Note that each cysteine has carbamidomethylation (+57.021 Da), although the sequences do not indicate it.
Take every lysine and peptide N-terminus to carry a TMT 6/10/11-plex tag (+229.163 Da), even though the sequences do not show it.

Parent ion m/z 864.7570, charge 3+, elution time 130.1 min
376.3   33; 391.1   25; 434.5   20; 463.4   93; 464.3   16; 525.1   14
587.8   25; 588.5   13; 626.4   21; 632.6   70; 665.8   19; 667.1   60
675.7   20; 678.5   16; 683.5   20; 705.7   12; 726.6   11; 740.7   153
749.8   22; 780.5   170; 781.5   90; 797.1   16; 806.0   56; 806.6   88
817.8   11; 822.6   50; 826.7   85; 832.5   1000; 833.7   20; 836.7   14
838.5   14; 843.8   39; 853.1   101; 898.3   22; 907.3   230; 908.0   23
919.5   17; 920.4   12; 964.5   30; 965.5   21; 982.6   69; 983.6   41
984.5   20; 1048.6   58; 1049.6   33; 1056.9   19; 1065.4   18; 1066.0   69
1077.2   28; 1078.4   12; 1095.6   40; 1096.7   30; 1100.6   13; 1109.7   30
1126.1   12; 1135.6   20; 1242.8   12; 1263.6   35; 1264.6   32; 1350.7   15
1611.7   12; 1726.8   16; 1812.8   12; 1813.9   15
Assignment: AESECLESGASFLDSPGYSK, probability 99%
Elemental formula: C106[13C]8H176N24[15N]2O40S
Precursor mass error: +1.0 ppm
Intensity explained: 43%
Protein: Rho GTPase-activating protein 32 (ARHGAP32, A7KAX9)
Residues: 807-826
Measured neutral mass: 2591.249 Da
Order taken from the database: A1-L6, G9-A10
Ion assignments: y1 = 376.3, y2 = 463.4, y3 = 626.4, y4 = 683.5, y5 = 780.5, y6++ = 434.5, y7 = 982.6, y8 = 1095.6, b6 = 919.5, b7 = 1048.6, b8 = 1135.6, b10 = 1263.6, b10++ = 632.6, b11 = 1350.7, b11++ = 675.7, b13++ = 806.0, b15++ = 907.3, y7-H2O = 964.5, b11-H2O++ = 667.1, b12-H2O++ = 740.7, y2 iso1 = 464.3, y5 iso1 = 781.5, b6 iso1 = 920.4, y7 iso1 = 983.6, b7 iso1 = 1049.6, y8 iso1 = 1096.7, b10 iso1 = 1264.6

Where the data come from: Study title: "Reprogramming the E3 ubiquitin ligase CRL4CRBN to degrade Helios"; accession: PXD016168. The sample was obtained from Homo sapiens. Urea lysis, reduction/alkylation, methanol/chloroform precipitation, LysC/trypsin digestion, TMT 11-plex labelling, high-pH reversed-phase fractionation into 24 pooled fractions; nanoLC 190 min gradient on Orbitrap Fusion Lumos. Sample details: run type: fraction series; strain: Jurkat; material: cells; health: T-cell acute lymphoblastic leukemia cell line; time: 4 hours; tmt channels: vehicle (DMSO) x3, ALV1 1 µM, ALV2 1 µM; fraction: 15. The digesting enzyme was trypsin. The peptide ions were fragmented by CID; the mass spectrometer was Orbitrap Fusion Lumos. Fragment tolerance: 0.5 m/z.